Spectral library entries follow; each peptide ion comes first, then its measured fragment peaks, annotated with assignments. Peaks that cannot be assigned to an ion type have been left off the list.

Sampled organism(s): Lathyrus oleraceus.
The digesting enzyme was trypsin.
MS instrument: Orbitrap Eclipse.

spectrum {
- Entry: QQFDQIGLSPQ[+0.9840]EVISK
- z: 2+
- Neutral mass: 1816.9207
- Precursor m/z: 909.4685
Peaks
1058.576   100 <y10+>
888.470   50 <y8+>
801.438   46 <y7+>
900.466   44 <precursor-H2O++>
1171.659   28 <y11+>
502.196   27 <b4-NH3+>
240.098   23 <b2-NH3+>
391.162   21 <internal-QFD>
120.081   20 <imm. F>
257.125   19 <b2+>
234.145   19 <y2+>
347.229   18 <y3+>
630.258   17 <b5-NH3+>
387.167   16 <b3-NH3+>
743.343   16 <b6-NH3+>
519.220   15 <b4+>
1561.816   14 <y14+>
501.210   14 <b4-H2O+>
455.216   13 <internal-PQ[+0.9840]EV>
239.114   12 <b2-H2O+>
446.298   12 <y4+>
1414.744   12 <y13+>
1001.552   11 <y9+>
629.272   11 <b5-H2O+>
999.494   11 <b9-H2O+>
356.146   11 <internal-PQ[+0.9840]E>
742.354   11 <b6-H2O+>
912.463   10 <b8-H2O+>
655.329   10 <internal-PQ[+0.9840]EVIS>
1282.688   10 <y12-NH3+>
129.102   10 <y1-H2O+>
263.103   9 <internal-FD>
641.351   8 <y12-H2O++>
575.342   8 <y5+>
647.284   8 <b5+>
244.093   7 <internal-DQ>
259.093   7 <internal-Q[+0.9840]E>
171.113   7 <internal-IG>
1299.717   7 <y12+>
443.180   7 <internal-SPQ[+0.9840]E>
1354.631   6 <b12-H2O+>
358.162   6 <internal-Q[+0.9840]EV>
568.300   6 <internal-PQ[+0.9840]EVI>
147.113   6 <y1+>
143.118   5 <internal-IG-CO>
404.197   5 <b3+>
386.186   4 <b3-H2O+>
227.104   4 <internal-PQ[+0.9840]>
130.086   4 <y1-NH3+>
340.151   4 <internal-Q[+0.9840]EV-H2O>
216.134   4 <y2-H2O+>
930.469   4 <b8+>
1017.505   4 <b9+>
185.092   4 <internal-SP>
504.249   3 <internal-FDQI>
}
Estimated probability: 95%

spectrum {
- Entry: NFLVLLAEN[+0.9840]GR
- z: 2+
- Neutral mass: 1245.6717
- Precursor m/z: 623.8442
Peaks
773.417   100 <y7+>
375.203   86 <b3+>
872.484   85 <y8+>
234.124   64 <a2+>
232.141   60 <y2+>
660.333   55 <y6+>
985.569   50 <y9+>
120.081   44 <imm. F>
547.248   42 <y5+>
262.119   41 <b2+>
347.168   17 <y3+>
476.211   15 <y4+>
175.119   13 <y1+>
185.165   10 <internal-LV-CO>
357.193   9 <b3-H2O+>
358.177   9 <b3-NH3+>
213.160   7 <internal-LV>
199.181   7 <internal-LL-CO>
587.354   5 <b5+>
227.175   5 <internal-LL>
261.160   4 <internal-FL>
457.250   4 <b4-NH3+>
158.092   3 <y1-NH3+>
347.209   3 <a3+>
329.157   3 <y3-H2O+>
245.092   3 <b2-NH3+>
330.141   3 <y3-NH3+>
233.165   3 <internal-FL-CO>
360.229   3 <internal-FLV>
}
Estimated probability: 99%

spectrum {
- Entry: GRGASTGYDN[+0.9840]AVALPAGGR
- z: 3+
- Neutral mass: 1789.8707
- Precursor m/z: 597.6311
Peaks
457.252   100 <y5+>
641.373   98 <y7+>
1051.444   57 <b11+>
740.441   52 <y8+>
865.379   40 <b9+>
136.075   32 <imm. Y>
980.406   29 <b10+>
570.336   29 <y6+>
587.290   24 <b7+>
229.129   19 <y5++>
750.357   18 <b8+>
1221.546   11 <b13+>
440.226   11 <y5-NH3+>
360.197   10 <y4+>
926.504   10 <y10+>
175.118   9 <y1+>
526.229   8 <b11++>
530.267   7 <b6+>
289.161   7 <y3+>
490.708   6 <b10++>
159.076   6 <internal-AS>
171.112   5 <internal-AV>
811.476   5 <y9+>
1041.527   5 <y11+>
429.221   4 <b5+>
433.195   4 <b9++>
285.672   4 <y6++>
1150.514   4 <b12+>
302.099   4 <internal-DN[+0.9840]A>
1033.441   4 <b11-H2O+>
517.225   4 <b11-H2O++>
1334.623   3 <b14+>
962.398   3 <b10-H2O+>
143.118   3 <internal-AV-CO>
279.098   3 <internal-YD>
1193.557   3 <a13+>
342.188   3 <b4+>
272.135   3 <y3-NH3+>
575.764   2 <b12++>
481.700   2 <b10-H2O++>
336.118   2 <internal-GYD>
286.139   2 <internal-N[+0.9840]AV>
1306.638   2 <a14+>
231.061   2 <internal-DN[+0.9840]>
158.092   2 <y1-NH3+>
}
Estimated probability: 99%

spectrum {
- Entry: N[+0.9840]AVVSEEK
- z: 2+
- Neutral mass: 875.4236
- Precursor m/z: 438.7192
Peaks
159.076   100 <a2+>
492.231   91 <y4+>
84.081   89 <imm. K-NH3>
591.299   89 <y5+>
690.366   55 <y6+>
129.102   41 <y1-H2O+>
187.072   29 <b2+>
276.156   29 <y2+>
258.145   27 <a3+>
171.149   20 <internal-VV-CO>
147.113   16 <y1+>
387.188   14 <y3-H2O+>
286.141   14 <b3+>
130.086   13 <y1-NH3+>
346.125   10 <internal-SEE>
84.044   10 <imm. E-H2O>
217.082   10 <internal-SE>
102.055   9 <imm. E>
405.198   8 <y3+>
445.193   8 <internal-VSEE>
199.144   7 <internal-VV>
143.118   7 <internal-AV-CO>
187.108   6 <internal-VS>
298.141   6 <internal-VSE-H2O>
573.287   6 <y5-H2O+>
761.403   5 <y7+>
474.220   5 <y4-H2O+>
259.093   4 <internal-EE>
88.039   4 <a1+>
316.152   4 <internal-VSE>
189.087   3 <internal-SE-CO>
169.098   3 <internal-VS-H2O>
672.351   2 <y6-H2O+>
286.179   2 <internal-VVS>
357.213   2 <internal-AVVS>
199.073   2 <internal-SE-H2O>
171.113   2 <internal-AV>
241.080   2 <internal-EE-H2O>
}
Estimated probability: 99%